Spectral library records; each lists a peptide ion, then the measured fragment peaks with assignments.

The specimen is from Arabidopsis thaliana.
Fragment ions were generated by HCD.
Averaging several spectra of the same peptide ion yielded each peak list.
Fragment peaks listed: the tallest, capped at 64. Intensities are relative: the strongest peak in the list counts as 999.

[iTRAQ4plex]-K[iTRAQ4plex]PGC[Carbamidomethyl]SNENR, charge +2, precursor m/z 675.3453
101.09	98	?
145.11	245	intact tag
158.09	71	y1-NH3
175.12	242	y1
207.08	28	?
228.18	71	?
272.14	148	y2-NH3
287.12	37	?
289.16	369	y2
291.21	32	?
311.13	34	?
314.20	113	?
315.11	83	int(PGC[Carbamidomethyl])
388.27	36	?
389.31	69	a1
402.15	38	int(PGC[Carbamidomethyl]S)
417.31	142	b1
444.21	53	?
444.29	123	?
444.59	148	?
445.80	47	?
466.75	50	b6²⁺
515.22	44	y4-NH3
516.18	58	int(PGC[Carbamidomethyl]SN)
532.25	38	y4
619.28	44	y5
759.27	49	?
779.32	30	?
836.33	95	y7
842.37	51	?
873.35	37	?
899.33	50	?
915.38	48	y8-H2O
916.36	159	y8-NH3
933.39	999	y8
1187.57	35	?
1188.56	50	?
1205.58	219	?
Confidence in the match: 99%

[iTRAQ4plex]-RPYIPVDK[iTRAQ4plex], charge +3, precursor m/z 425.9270
110.07	33	?
123.12	76	?
136.08	168	immonium Y
138.07	33	?
145.11	86	intact tag
145.12	25	?
158.09	33	?
163.12	33	?
169.13	240	int(PV-CO)
175.12	132	?
184.13	72	?
195.16	49	?
197.13	40	int(PV)
198.11	211	?
199.14	32	?
199.64	38	b2²⁺
200.11	89	?
201.11	103	?
202.11	246	?
228.18	38	?
233.13	79	int(PY-CO)
233.17	22	?
246.19	50	?
259.19	31	?
261.12	37	int(PY)
266.17	29	?
267.17	801	?
272.18	30	?
280.68	35	?
281.17	243	b3²⁺
284.18	142	?
284.68	146	?
289.21	23	?
291.22	999	y1
294.69	49	?
301.21	46	b1
301.68	34	y4²⁺
323.71	641	?
324.71	33	?
337.71	52	b4²⁺
338.21	45	?
364.24	27	?
368.18	51	?
369.18	114	?
384.74	89	?
386.24	31	b5²⁺
388.23	22	y2-H2O
397.23	28	?
398.26	22	b2
405.74	49	?
406.24	455	y2
407.17	30	?
435.27	34	?
445.63	29	?
485.28	81	?
505.31	216	y3
516.31	70	?
533.33	336	a3
544.30	85	b3-NH3
561.33	328	b3
602.36	142	y4
646.42	339	a4
674.41	126	b4
685.36	24	int(PYIPVD)
Confidence in the match: 99%